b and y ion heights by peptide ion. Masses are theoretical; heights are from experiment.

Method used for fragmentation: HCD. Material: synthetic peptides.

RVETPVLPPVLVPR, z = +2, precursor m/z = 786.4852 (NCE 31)
175.119 ... 36% "y1" / 256.177 ... 14% "b2" / 272.172 ... 43% "y2" / 385.219 ... 64% "b3" / 446.766 ... 25% "b8++"
486.267 ... 19% "b4" / 544.827 ... 19% "b10++" / 682.388 ... 13% "b6" / 777.498 ... 72% "y7" / 795.472 ... 100% "b7"
1086.703 ... 69% "y10" / 1088.646 ... 30% "b10" / 1187.751 ... 57% "y11" / 1201.730 ... 18% "b11" / 1300.799 ... 40% "b12"
1316.794 ... 20% "y12" / 1415.862 ... 30% "y13"

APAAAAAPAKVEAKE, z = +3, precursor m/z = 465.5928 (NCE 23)
148.060 ... 12% "y1" / 169.097 ... 48% "b2" / 240.134 ... 24% "b3" / 311.171 ... 20% "b4" / 347.193 ... 8% "y3"
382.208 ... 8% "b5" / 436.248 ... 24% "y8++" / 453.246 ... 8% "b6" / 471.766 ... 12% "y9++" / 507.285 ... 20% "y10++"
524.283 ... 4% "b7" / 542.803 ... 44% "y11++" / 575.304 ... 4% "y5" / 578.322 ... 44% "y12++" / 613.841 ... 100% "y13++"
662.367 ... 16% "y14++" / 871.488 ... 8% "y8"

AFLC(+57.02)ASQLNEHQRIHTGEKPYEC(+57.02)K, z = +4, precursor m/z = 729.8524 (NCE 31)
147.113 ... 21% "y1" / 219.113 ... 100% "b2" / 307.143 ... 42% "y2" / 332.197 ... 15% "b3" / 436.186 ... 6% "y3"
492.228 ... 3% "b4" / 556.258 ... 6% "y9++" / 655.323 ... 6% "b17+++" / 696.302 ... 39% "y5" / 698.338 ... 9% "b18+++"
713.685 ... 12% "y17+++" / 756.371 ... 9% "y18+++" / 759.380 ... 9% "y12++" / 778.375 ... 3% "b13++" / 785.382 ... 52% "y19+++"
809.061 ... 64% "y20+++" / 823.409 ... 9% "y13++" / 824.397 ... 15% "y6" / 834.917 ... 3% "b14++" / 862.404 ... 88% "y21+++"
891.439 ... 6% "b8" / 891.939 ... 21% "y14++" / 900.099 ... 36% "y22+++" / 956.460 ... 9% "y15++" / 1005.482 ... 9% "b9"
1010.461 ... 12% "y8" / 1013.482 ... 27% "y16++" / 1070.024 ... 18% "y17++" / 1111.509 ... 15% "y9" / 1134.053 ... 6% "y18++"
1134.525 ... 9% "b10" / 1177.569 ... 15% "y19++" / 1213.088 ... 15% "y20++" / 1248.568 ... 6% "y10"

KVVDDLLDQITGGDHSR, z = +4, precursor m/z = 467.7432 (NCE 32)
175.119 ... 6% "y1" / 200.109 ... 4% "y3++" / 228.171 ... 2% "b2" / 257.622 ... 2% "y4++" / 262.151 ... 10% "y2"
286.133 ... 6% "y5++" / 314.644 ... 30% "y6++" / 327.239 ... 7% "b3" / 365.167 ... 61% "y7++" / 399.210 ... 36% "y3"
421.709 ... 16% "y8++" / 442.266 ... 10% "b4" / 485.739 ... 2% "y9++" / 514.237 ... 5% "y4" / 543.252 ... 13% "y10++"
557.293 ... 47% "b5" / 571.258 ... 13% "y5" / 599.794 ... 3% "y11++" / 628.280 ... 66% "y6" / 670.377 ... 78% "b6"
729.327 ... 100% "y7" / 783.461 ... 8% "b7" / 842.411 ... 28% "y8" / 898.488 ... 5% "b8" / 1026.547 ... 4% "b9"

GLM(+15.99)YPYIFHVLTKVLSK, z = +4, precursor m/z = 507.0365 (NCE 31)
147.113 ... 7% "y1" / 171.113 ... 29% "b2" / 223.652 ... 3% "y4++" / 234.145 ... 20% "y2" / 318.148 ... 22% "b3"
347.229 ... 17% "y3" / 391.245 ... 3% "y10+++" / 394.766 ... 4% "y7++" / 444.300 ... 7% "y8++" / 446.297 ... 12% "y4"
481.212 ... 4% "b4" / 483.294 ... 1% "y12+++" / 512.829 ... 29% "y9++" / 515.645 ... 66% "y13+++" / 569.999 ... 13% "y14+++"
574.392 ... 7% "y5" / 578.264 ... 7% "b5" / 586.364 ... 34% "y10++" / 598.000 ... 30% "b15+++" / 642.906 ... 28% "y11++"
675.440 ... 18% "y6" / 724.437 ... 37% "y12++" / 741.328 ... 4% "b6" / 772.964 ... 100% "y13++" / 788.524 ... 35% "y7"
854.495 ... 6% "y14++" / 887.592 ... 22% "y8" / 1024.651 ... 9% "y9" / 1171.720 ... 9% "y10"

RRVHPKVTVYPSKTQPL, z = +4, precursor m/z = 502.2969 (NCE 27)
132.102 ... 7% "y1" / 229.155 ... 48% "y2" / 275.172 ... 6% "b4++" / 325.538 ... 4% "b8+++" / 357.213 ... 2% "y3"
358.561 ... 13% "b9+++" / 385.724 ... 67% "y7++" / 387.746 ... 6% "b6++" / 412.916 ... 39% "b10+++" / 437.280 ... 13% "b7++"
445.267 ... 9% "b11+++" / 458.261 ... 4% "y4" / 467.256 ... 17% "y8++" / 474.277 ... 2% "b12+++" / 487.804 ... 9% "b8++"
516.976 ... 4% "b13+++" / 537.338 ... 69% "b9++" / 550.658 ... 4% "b14+++" / 586.356 ... 6% "y5" / 593.344 ... 20% "b15+++"
618.870 ... 78% "b10++" / 673.388 ... 17% "y6" / 710.912 ... 4% "b12++" / 770.441 ... 100% "y7" / 933.504 ... 9% "y8"